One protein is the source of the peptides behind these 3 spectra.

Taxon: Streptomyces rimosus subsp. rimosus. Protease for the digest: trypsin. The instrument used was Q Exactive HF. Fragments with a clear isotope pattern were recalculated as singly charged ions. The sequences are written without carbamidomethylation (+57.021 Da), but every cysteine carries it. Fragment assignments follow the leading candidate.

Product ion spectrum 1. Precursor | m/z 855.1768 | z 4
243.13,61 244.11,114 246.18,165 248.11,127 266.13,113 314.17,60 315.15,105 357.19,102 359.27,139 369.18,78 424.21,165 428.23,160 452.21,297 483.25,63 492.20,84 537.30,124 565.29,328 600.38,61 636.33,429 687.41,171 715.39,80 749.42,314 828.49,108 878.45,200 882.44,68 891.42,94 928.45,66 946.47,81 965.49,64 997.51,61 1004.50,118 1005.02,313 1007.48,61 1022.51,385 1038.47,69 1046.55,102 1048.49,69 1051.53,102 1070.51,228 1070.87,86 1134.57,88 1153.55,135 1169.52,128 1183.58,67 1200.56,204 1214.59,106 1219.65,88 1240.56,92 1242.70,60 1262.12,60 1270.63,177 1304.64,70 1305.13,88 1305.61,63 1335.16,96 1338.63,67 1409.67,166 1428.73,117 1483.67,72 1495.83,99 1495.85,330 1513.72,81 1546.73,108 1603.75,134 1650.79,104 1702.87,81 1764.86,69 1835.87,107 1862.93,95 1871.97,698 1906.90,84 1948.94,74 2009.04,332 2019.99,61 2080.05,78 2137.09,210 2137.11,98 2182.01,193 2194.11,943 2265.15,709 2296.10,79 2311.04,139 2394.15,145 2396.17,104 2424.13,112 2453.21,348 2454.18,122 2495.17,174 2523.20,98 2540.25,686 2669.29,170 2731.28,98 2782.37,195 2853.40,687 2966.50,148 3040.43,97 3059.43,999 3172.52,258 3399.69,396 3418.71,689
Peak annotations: y(2) 246.18; y(3) 359.27; y(6) 687.41; y(9) 1046.55; y(16) 1871.97; y(17) 2009.04; y(17)++ 1005.02; y(18) 2080.05; y(19) 2137.09; y(20) 2194.11; y(21) 2265.15; y(22) 2396.17; y(23) 2453.21; y(24) 2540.25; y(24)++ 1270.63; y(25) 2669.29; y(25)++ 1335.16; y(26) 2782.37; y(27) 2853.40; y(28) 2966.50; y(29)+++ 1051.53; b(3) 266.13; b(4) 452.21; b(5) 565.29; b(6) 636.33; b(7) 749.42; b(8) 878.45; b(9) 965.49; b(9)++ 483.25; b(10) 1022.51; b(11) 1153.55; b(14) 1338.63; b(15) 1409.67; b(16) 1546.73; b(17) 1603.75; b(26) 2731.28; b(29) 3059.43; b(30) 3172.52; y(24)-NH3 2523.20; y(24)-NH3++ 1262.12; b(3)-H2O 248.11; b(10)-H2O 1004.50; a(4) 424.21; a(5) 537.30; internal LE 243.13; internal GW 244.11; internal ALE 314.17; internal AGW 315.15; internal GWI 357.19; internal AGWI 428.23
Putative IDs:
1) HAGWIALESGMAGGAHGICLPERPFDVNDLVK	0.99

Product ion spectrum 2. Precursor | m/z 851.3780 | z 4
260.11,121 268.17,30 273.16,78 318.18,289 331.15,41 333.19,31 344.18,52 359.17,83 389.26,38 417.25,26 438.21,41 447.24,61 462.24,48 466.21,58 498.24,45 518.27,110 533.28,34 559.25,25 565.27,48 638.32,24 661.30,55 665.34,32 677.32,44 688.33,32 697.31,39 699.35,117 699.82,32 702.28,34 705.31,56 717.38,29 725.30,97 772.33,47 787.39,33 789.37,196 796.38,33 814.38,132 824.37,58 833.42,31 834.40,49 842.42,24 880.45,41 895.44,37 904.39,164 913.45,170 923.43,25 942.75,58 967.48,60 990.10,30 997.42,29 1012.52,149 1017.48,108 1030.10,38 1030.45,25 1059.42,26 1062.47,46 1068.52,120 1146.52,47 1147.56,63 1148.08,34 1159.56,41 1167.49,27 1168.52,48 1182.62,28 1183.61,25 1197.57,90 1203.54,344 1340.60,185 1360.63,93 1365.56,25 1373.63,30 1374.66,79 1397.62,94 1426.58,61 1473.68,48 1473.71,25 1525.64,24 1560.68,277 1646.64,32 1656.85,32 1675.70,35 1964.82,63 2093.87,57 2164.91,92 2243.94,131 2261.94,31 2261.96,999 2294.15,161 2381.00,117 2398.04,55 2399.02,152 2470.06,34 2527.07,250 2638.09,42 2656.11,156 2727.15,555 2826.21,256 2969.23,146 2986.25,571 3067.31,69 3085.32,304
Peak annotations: y(4) 498.24; y(5) 661.30; y(6) 789.37; y(7) 904.39; y(8) 1017.48; y(9) 1146.52; y(10) 1203.54; y(11) 1340.60; y(12) 1397.62; y(13) 1560.68; y(14) 1675.70; y(17) 1964.82; y(18) 2093.87; y(19) 2164.91; y(20) 2261.96; y(21) 2399.02; y(22) 2470.06; y(23) 2527.07; y(24) 2656.11; y(25) 2727.15; y(26) 2826.21; y(26)+++ 942.75; y(27) 2986.25; y(28) 3085.32; b(3) 318.18; b(4) 417.25; y(6)-NH3 772.33; y(20)-H2O 2243.94; y(21)-H2O 2381.00; y(24)-H2O 2638.09; y(27)-NH3 2969.23; y(28)-H2O 3067.31; a(4) 389.26; internal VC 260.11; internal CVA 331.15; internal VVC 359.17
Putative IDs:
1) FAVVCVAEGAHPAEGTMDYGHGEIDQYGHER	0.99

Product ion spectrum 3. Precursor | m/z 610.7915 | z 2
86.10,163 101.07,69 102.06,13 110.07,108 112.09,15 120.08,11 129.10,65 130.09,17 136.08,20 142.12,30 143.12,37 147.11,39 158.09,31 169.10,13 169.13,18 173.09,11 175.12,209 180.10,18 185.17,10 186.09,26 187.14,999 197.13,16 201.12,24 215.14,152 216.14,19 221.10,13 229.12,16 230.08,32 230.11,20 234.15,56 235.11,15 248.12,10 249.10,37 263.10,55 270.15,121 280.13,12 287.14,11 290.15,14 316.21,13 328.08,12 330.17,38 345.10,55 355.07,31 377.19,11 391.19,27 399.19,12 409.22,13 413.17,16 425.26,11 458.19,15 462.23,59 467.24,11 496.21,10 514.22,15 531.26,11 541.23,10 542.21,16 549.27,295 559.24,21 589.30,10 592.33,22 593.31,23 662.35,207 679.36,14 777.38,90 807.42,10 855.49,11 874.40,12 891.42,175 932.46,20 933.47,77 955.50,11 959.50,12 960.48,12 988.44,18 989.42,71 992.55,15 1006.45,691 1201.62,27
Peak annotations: y(1) 175.12; y(2) 290.15; y(3) 391.19; y(4) 462.23; y(5) 549.27; y(6) 662.35; y(7) 777.38; y(8) 891.42; y(9) 1006.45; b(2) 215.14; b(3) 330.17; b(5) 559.24; y(1)-NH3 158.09; y(5)-H2O 531.26; y(9)-H2O 988.44; y(9)-NH3 989.42; b(2)-H2O 197.13; b(5)-H2O 541.23; b(5)-NH3 542.21; a(2) 187.14; internal AT 173.09; internal IS 201.12; internal ID 229.12; internal DN 230.08; internal DND 345.10; internal IDND 458.19; L/I immonium 86.10; R-NH3 immonium 112.09
Putative IDs:
1) TIDNDISATDR	0.99

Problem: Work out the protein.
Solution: ATP-dependent 6-phosphofructokinase (pfp, A0ABY3YYY4).

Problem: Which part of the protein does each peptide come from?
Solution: TIDNDISATDR (125-135), HAGWIALESGMAGGAHGICLPERPFDVNDLVK (172-203), FAVVCVAEGAHPAEGTMDYGHGEIDQYGHER (215-245).

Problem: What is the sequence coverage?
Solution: Covered residues: 74/341 (22%).